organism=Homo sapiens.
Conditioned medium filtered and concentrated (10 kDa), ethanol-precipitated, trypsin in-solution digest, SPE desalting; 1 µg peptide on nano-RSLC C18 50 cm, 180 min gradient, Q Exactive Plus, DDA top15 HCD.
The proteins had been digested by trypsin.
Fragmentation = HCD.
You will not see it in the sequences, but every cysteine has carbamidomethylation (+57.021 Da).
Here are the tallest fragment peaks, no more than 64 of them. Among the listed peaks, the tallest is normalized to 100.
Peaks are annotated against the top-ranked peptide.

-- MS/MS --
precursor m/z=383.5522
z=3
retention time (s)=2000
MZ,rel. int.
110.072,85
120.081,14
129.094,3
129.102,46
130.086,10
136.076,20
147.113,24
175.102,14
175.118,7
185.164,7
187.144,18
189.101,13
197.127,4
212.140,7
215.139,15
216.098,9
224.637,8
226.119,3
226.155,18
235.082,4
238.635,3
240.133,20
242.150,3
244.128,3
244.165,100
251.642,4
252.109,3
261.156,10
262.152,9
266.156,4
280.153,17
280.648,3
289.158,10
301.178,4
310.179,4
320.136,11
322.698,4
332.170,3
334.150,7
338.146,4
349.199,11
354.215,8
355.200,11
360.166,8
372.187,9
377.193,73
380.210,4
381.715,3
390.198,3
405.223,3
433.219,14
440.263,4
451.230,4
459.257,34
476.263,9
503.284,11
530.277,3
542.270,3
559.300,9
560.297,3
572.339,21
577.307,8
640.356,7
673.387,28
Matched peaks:
mz,ion
110.07,H immonium
129.10,y1-H2O
130.09,y1-NH3
147.11,y1
187.14,int. TL-CO
189.10,b3++
197.13,int. TL-H2O
212.14,a2
215.14,int. TL
216.10,int. SQ
226.12,int. QP
226.16,y2-H2O
238.64,b4++
240.13,b2
244.17,y2
252.11,int. NH
280.15,b5-H2O++
280.65,b5-NH3++
289.16,b5++
349.20,a3
354.22,y3-H2O
355.20,y3-NH3
360.17,b3-NH3
377.19,b3
380.21,b7-H2O++
459.26,y4
476.26,b4
559.30,b5-H2O
572.34,y5
577.31,b5
673.39,y6
Best candidate: [Delta:H(2)C(2)]-VNHVTLSQPK 90%
Modifications: an acetaldehyde adduct on the N-terminus; Error: -0.2 ppm; Explained intensity: 75%; Bond coverage: 7 of 9; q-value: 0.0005; Source protein: Beta-2-microglobulin (B2M, P61769); Location: 102-111; Species: Homo sapiens